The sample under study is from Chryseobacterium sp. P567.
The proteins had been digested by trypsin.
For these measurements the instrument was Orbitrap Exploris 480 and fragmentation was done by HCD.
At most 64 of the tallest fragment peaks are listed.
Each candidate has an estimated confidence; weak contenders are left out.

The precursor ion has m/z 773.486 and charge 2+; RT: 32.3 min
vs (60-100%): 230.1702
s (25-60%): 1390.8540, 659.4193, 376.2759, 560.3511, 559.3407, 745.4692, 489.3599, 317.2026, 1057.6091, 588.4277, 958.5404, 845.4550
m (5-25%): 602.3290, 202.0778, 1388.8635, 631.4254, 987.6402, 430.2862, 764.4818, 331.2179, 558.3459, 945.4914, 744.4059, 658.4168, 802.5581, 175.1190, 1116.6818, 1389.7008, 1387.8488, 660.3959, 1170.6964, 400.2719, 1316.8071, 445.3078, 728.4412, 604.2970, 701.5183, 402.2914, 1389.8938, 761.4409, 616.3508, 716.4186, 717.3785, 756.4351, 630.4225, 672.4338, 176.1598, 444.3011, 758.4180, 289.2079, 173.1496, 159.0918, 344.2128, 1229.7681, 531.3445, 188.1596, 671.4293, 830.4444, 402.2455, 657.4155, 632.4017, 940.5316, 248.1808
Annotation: 376.28 -> y1+, 489.36 -> y2+, 588.43 -> y3+, 701.52 -> y4+, 802.56 -> y5+, 987.64 -> y7+, 1116.68 -> y8+, 1229.77 -> y9+, 317.20 -> b1+, 430.29 -> b2+, 616.35 -> b4+, 744.41 -> b5+, 845.46 -> b6+, 958.54 -> b7+, 1057.61 -> b8+, 1170.70 -> b9+, 940.53 -> b7-H2O+, 289.21 -> a1+, 402.29 -> a2+, 716.42 -> a5+, 764.48 -> precursor-H2O++, 230.17 -> whole tag
Rank 1: [TMT6plex]-SIEGQTIVLK[TMT6plex] 99%
Share of listed intensity explained: 44%; Bonds covered: 9 of 9; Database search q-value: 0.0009; Protein match: Outer membrane protein assembly factor BamA (bamA, A0A411DNP8); Neutral mass: 1544.957 Da; Cleavage: one end was not made by the enzyme